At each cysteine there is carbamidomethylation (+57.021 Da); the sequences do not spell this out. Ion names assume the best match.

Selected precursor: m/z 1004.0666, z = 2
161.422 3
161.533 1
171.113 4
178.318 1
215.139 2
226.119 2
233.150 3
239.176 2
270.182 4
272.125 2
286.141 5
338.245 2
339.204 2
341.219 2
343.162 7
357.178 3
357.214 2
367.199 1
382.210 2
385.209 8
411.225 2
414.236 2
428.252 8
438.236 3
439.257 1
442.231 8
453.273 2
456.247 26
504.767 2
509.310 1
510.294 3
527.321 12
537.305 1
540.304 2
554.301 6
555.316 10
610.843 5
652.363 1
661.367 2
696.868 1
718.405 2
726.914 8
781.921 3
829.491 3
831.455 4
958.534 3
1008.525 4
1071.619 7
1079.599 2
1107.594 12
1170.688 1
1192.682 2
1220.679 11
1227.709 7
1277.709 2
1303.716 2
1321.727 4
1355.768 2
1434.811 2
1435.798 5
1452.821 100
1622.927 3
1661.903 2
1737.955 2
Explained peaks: {"171.113": "b2", "215.139": "y2-H2O", "226.119": "PQ internal", "233.150": "y2", "270.182": "b3", "272.125": "VDG internal", "286.141": "AVD internal", "339.204": "IPQ internal", "343.162": "AVDG internal", "357.214": "a4", "367.199": "b4-H2O", "382.210": "PQGV internal", "385.209": "b4", "414.236": "a5", "428.252": "NVIT internal", "442.231": "b5", "527.321": "a6", "537.305": "b6-H2O", "555.316": "b6", "652.363": "b7", "718.405": "y13-NH3++", "726.914": "y13++", "781.921": "b15++", "829.491": "y7", "831.455": "b16++", "958.534": "y8", "1071.619": "y9", "1170.688": "y10", "1227.709": "y11", "1355.768": "y12", "1434.811": "y13-H2O", "1435.798": "y13-NH3", "1452.821": "y13", "1622.927": "y15", "1661.903": "b16", "1737.955": "y16"}
Match: VAVDGIPQGVLERNNVITL - 99%
Molecular formula: C88H151N25O28
Theoretical neutral mass: 2006.1160 Da
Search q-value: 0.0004
Species: Homo sapiens
Measured neutral mass: 2006.119 Da

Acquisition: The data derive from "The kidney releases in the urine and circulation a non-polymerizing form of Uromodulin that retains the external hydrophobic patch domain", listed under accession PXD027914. Sample: Homo sapiens. Recorded for this sample: method: Orbitrap Fusion Lumos, chymotrypsin digest, EThcD. Proteins were digested with chymotrypsin. Peptide fragmentation: HCD.